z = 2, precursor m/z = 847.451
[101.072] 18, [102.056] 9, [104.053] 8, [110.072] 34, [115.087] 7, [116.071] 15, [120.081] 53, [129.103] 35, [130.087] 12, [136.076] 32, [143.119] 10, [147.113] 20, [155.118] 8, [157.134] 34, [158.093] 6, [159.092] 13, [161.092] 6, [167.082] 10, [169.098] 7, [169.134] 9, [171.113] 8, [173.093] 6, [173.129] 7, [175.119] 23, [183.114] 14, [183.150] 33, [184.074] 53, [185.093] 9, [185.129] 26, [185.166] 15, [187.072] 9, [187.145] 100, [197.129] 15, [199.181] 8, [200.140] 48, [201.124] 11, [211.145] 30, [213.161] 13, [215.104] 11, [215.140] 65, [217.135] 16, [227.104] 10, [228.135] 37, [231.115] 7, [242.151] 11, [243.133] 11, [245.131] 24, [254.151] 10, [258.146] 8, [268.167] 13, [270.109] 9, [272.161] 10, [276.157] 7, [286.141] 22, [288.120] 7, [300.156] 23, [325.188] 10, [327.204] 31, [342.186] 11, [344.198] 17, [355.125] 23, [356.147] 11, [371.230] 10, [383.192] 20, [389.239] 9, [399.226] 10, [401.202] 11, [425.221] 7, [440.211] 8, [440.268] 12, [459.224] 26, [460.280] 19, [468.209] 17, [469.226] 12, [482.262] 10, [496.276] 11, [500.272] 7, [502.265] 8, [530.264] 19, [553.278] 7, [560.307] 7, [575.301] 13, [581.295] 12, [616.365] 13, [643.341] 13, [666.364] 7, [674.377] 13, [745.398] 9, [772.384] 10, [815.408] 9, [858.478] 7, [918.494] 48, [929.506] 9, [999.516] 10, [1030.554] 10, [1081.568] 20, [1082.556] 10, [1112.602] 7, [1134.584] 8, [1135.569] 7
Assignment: TLVDALYPFVDALEK [fairly confident]
PTMs: none
Elemental formula: C80H124N16O24
Theoretical neutral mass: 1692.8974 Da
Intensity explained: 38%
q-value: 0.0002
From protein: Dihydroxyacetone kinase 1 (dak-1, Q1K7A2)
Location: 550-564
Species: Neurospora crassa
Precursor neutral mass: 1692.887 Da
Residues whose order the peaks leave open: T1-L2, V3-A5, P8-F9
Matched peaks: imm E 102.056 | imm F 120.081 | y1-H2O 129.103 | y1-NH3 130.087 | imm Y 136.076 | y1 147.113 | a2 187.145 | b2-H2O 197.129 | b2 215.140 | y2-H2O 258.146 | y2 276.157 | int. VDA 286.141 | int. DAL 300.156 | int. PFV 344.198 | y3-H2O 371.230 | y3 389.239 | int. LVDA 399.226 | int. PFVD 459.224 | y4 460.280 | b5-H2O 482.262 | b5 500.272 | int. PFVDA 530.264 | y5 575.301 | y6 674.377 | y8 918.494 | y9 1081.568

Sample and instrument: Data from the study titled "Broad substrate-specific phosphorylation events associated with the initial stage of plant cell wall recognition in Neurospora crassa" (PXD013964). Species sampled: Neurospora crassa. The proteins had been digested by trypsin. The peptides were measured on Q Exactive.